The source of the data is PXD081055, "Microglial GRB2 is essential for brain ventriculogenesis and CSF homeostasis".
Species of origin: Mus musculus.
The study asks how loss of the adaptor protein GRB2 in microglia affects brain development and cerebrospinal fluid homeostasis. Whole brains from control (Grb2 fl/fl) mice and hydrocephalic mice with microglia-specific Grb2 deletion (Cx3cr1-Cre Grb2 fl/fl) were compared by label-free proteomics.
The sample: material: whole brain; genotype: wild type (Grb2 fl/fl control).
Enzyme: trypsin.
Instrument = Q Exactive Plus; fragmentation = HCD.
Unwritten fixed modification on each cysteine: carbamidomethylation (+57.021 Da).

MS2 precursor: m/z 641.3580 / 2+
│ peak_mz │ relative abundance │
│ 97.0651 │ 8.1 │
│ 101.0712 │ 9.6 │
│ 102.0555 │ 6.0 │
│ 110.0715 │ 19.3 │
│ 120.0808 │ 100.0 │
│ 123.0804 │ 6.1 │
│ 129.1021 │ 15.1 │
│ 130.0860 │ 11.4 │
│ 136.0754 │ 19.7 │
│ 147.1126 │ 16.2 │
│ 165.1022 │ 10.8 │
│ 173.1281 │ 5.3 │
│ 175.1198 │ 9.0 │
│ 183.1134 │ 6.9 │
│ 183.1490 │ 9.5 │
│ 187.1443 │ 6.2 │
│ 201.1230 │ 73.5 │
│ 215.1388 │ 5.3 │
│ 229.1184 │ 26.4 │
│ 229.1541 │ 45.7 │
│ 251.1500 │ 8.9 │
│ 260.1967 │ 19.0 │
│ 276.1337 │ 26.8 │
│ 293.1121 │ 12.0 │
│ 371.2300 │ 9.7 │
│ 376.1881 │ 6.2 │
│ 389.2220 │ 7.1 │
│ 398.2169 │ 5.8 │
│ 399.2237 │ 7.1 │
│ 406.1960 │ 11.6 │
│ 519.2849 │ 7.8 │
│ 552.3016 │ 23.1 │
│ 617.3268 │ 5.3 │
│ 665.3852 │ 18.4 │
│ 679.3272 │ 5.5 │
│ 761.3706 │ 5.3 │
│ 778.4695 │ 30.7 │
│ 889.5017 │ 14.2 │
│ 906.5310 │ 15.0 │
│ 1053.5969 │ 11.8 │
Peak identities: y1 147.1126; y2 260.1967; y4 552.3016; y5 665.3852; y6 778.4695; y7 906.5310; y8 1053.5969; b2 229.1184; b3 376.1881; b5 617.3268; y1-H2O 129.1021; y1-NH3 130.0860; y3-H2O 371.2300; y7-NH3 889.5017; a2 201.1230; int. FQ 276.1337; int. YE 293.1121; int. IYE 406.1960; Q immonium 101.0712; E immonium 102.0555; F immonium 120.0808; Y immonium 136.0754
Ranked matches: {"DLFQLIYELK": 0.99}
PTMs: none | Theoretical neutral mass: 1280.7016 Da | Mass error: -0.2 ppm | Explained intensity: 73% | Cleavages seen: 7 of 9 | Protein match: Disabled homolog 1 (Dab1, P97318) | Residues: 156-165 | Organism: Mus musculus | Measured neutral mass: 1280.701 Da